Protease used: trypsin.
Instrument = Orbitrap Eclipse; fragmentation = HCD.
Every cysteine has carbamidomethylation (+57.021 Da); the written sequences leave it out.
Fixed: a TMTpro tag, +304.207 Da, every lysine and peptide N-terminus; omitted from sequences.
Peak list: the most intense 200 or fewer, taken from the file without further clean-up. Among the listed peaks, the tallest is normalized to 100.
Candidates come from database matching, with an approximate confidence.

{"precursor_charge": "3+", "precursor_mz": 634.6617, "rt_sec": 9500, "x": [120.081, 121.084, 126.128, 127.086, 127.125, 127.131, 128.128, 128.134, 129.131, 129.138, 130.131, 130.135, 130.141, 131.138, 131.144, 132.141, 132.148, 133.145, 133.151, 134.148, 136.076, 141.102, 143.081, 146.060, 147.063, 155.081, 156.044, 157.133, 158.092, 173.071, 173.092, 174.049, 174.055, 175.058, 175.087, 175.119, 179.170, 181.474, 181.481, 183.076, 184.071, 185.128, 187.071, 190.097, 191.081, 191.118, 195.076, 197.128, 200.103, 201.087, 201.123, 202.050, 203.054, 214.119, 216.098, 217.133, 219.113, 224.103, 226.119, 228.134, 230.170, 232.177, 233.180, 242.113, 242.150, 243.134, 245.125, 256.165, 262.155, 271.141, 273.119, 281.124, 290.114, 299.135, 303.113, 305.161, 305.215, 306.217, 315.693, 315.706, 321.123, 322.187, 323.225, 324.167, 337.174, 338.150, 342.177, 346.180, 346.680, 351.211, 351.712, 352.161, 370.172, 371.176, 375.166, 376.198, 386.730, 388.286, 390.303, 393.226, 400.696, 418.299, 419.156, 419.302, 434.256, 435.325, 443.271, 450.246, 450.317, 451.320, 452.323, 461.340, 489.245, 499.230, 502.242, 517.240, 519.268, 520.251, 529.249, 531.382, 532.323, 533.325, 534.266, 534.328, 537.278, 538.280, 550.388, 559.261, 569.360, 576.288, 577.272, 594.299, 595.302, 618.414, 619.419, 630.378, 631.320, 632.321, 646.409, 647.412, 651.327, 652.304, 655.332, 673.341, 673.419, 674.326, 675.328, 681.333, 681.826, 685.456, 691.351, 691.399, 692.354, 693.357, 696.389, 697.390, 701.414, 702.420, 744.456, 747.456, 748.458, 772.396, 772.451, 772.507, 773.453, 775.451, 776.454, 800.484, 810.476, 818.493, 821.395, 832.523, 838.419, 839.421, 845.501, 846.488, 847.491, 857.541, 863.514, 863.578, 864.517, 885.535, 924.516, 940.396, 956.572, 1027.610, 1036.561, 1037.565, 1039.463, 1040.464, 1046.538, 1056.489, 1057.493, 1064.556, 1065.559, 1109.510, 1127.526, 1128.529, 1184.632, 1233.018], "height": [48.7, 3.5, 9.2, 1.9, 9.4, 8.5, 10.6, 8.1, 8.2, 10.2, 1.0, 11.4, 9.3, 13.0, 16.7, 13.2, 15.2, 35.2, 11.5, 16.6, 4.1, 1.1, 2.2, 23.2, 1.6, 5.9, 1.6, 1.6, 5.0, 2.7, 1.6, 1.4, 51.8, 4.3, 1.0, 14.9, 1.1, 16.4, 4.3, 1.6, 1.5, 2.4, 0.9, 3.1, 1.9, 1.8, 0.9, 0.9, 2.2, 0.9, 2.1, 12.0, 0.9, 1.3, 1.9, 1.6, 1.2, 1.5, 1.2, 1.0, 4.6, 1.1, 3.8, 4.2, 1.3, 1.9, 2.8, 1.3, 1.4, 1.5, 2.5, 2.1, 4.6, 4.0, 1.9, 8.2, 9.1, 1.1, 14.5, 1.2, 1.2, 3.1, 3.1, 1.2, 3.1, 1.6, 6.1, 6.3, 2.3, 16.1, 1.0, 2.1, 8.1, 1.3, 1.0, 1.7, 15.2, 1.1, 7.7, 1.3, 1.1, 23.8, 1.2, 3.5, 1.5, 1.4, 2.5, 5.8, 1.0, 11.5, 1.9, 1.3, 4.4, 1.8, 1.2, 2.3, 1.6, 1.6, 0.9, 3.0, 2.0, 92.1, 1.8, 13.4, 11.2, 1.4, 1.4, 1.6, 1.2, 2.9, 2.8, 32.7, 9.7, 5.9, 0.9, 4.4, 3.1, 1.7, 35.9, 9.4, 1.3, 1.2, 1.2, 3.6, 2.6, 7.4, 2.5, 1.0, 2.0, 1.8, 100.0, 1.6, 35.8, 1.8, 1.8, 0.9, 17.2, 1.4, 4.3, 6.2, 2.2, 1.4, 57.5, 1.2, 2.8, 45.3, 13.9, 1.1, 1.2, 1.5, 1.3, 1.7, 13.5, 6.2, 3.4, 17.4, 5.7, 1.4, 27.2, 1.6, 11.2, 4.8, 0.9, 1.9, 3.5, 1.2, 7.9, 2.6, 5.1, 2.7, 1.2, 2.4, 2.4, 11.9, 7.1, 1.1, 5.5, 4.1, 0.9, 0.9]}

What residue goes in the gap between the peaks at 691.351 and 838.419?
The match is phenylalanine (F): gap 147.068, residue mass 147.068.

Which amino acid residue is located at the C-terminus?
That is arginine (R).

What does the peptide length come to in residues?
Its length is 14 residues.

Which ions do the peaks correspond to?
F immonium at 120.081 | F immonium 13C at 121.084 | reporter at 126.128 | int PG-28 at 127.086 | reporter at 127.125 | reporter at 127.131 | reporter at 128.128 | reporter at 128.134 | reporter at 129.131 | reporter at 129.138 | reporter at 130.131 | reporter at 130.135 | reporter at 130.141 | reporter at 131.138 | reporter at 131.144 | reporter at 132.141 | reporter at 132.148 | reporter at 133.145 | reporter at 133.151 | reporter at 134.148 | int PG at 155.081 | y_1-17 at 158.092 | int EA-28 at 173.092 | y_1 at 175.119 | int EA-18 at 183.076 | int AF-28 at 191.118 | int EA at 201.087 | int SGA at 216.098 | int AF at 219.113 | int PGS-18 at 224.103 | int PGS at 242.113 | int LE at 243.134 | int GSGA at 273.119 | int AW[+31.9898] at 290.114 | int PGSG at 299.135 | y_2-17 at 305.161 | whole tag at 305.215 | whole tag 13C at 306.217 | y_2 at 322.187 | y_7-18(2+) at 337.174 | y_7(2+) at 346.180 | y_7(2+) 13C at 346.680 | int PGSGA at 370.172 | int PGSGA 13C at 371.176 | y_3-17 at 376.198 | a_1 at 390.303 | y_3 at 393.226 | b_1 at 418.299 | int EAW[+31.9898] at 419.156 | b_1 13C at 419.302 | y_4 at 450.246 | int PGSGAF at 517.240 | y_5-18 at 519.268 | y_5-17 at 520.251 | b_2 at 533.325 | b_2 13C at 534.328 | y_5 at 537.278 | y_5 13C at 538.280 | y_6-18 at 576.288 | y_6-17 at 577.272 | y_6 at 594.299 | y_6 13C at 595.302 | a_3 at 618.414 | a_3 13C at 619.419 | b_3 at 646.409 | b_3 13C at 647.412 | y_7-18 at 673.341 | y_7-17 at 674.326 | y_7-17 13C at 675.328 | y_7 at 691.351 | y_7 13C at 692.354 | y_7 13C2 at 693.357 | a_4 at 747.456 | a_4 13C at 748.458 | b_4 at 775.451 | b_4 13C at 776.454 | a_5 at 818.493 | y_8-17 at 821.395 | y_8 at 838.419 | y_8 13C at 839.421 | b_5 at 846.488 | b_5 13C at 847.491 | a_6 at 1036.561 | a_6 13C at 1037.565 | y_9-17 at 1039.463 | y_9-17 13C at 1040.464 | b_6-18 at 1046.538 | y_9 at 1056.489 | y_9 13C at 1057.493 | b_6 at 1064.556 | b_6 13C at 1065.559 | y_10-18 at 1109.510 | y_10 at 1127.526 | y_10 13C at 1128.529

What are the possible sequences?
LDLEAW[+31.9898]FPGSGAFR (0.90)

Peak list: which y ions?
y1, y2, y3, y4, y5, y6, y7, y8, y9 and y10.